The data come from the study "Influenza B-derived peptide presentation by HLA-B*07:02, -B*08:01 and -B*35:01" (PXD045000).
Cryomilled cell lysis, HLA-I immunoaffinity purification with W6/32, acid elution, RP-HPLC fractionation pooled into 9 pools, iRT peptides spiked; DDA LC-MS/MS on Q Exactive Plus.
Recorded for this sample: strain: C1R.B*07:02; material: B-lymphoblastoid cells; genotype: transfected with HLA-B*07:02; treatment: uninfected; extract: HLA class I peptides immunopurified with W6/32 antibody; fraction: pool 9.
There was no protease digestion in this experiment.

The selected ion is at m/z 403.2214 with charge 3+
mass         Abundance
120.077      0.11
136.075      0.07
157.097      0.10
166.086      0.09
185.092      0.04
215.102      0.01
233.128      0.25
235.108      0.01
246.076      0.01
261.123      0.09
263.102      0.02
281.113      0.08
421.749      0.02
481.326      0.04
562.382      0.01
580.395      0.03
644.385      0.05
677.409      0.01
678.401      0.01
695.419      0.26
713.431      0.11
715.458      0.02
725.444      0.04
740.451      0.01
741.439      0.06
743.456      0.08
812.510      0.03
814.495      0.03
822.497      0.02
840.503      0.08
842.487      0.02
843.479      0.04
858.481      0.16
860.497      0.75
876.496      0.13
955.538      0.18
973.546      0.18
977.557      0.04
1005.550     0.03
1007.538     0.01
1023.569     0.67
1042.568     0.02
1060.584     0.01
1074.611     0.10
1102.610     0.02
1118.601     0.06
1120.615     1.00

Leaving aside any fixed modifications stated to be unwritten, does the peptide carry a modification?
No, none.

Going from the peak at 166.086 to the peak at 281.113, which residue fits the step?
The peaks are 115.027 apart, matching aspartate (D) with residue mass 115.027.

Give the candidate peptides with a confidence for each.
1) SPYPRVKVDF (confidence 99%)

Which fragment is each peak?
1120.615,y9+
860.497,y7+
1023.569,y8+
695.419,PRVKVD internal
233.128,PY-CO internal
157.097,a2+
166.086,y1+
261.123,PY internal
281.113,y2+
136.075,Y immonium
741.439,PYPRVK internal
185.092,b2+
843.479,y7-NH3+
481.326,PRVK internal
580.395,PRVKV internal
1005.550,y8-H2O+
842.487,y7-H2O+
1102.610,y9-H2O+
1042.568,b9+
263.102,y2-H2O+
421.749,y7-H2O++
215.102,VD internal